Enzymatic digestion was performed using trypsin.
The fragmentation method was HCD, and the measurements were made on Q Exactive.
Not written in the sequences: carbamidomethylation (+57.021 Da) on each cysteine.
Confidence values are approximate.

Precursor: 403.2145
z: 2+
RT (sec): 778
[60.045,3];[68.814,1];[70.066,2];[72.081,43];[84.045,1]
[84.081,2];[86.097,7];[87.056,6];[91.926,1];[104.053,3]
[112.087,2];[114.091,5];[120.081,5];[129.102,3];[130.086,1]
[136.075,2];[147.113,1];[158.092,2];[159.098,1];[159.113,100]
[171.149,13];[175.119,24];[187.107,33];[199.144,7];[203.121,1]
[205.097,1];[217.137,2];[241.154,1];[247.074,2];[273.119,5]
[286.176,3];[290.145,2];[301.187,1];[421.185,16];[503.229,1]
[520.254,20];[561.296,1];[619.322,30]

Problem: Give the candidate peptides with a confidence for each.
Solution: SVVVMDR (0.99)

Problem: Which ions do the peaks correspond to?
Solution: 60.045 a1; 72.081 imm V; 104.053 imm M; 112.087 imm R-NH3; 158.092 y1-NH3; 159.113 a2; 171.149 int VV-CO; 175.119 y1; 187.107 b2; 199.144 int VV; 247.074 int MD; 273.119 y2-NH3; 286.176 b3; 290.145 y2; 421.185 y3; 503.229 y4-NH3; 520.254 y4; 619.322 y5

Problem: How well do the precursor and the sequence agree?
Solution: The error is -2.4 ppm, given a calculated m/z of 403.2155.

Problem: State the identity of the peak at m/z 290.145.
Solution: That's y2 at m/z 290.145, in other words the last 2 residues (DR), charge 1+.

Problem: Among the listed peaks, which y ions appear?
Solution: y1, y2, y3, y4 and y5.

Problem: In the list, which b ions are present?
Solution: b2 and b3.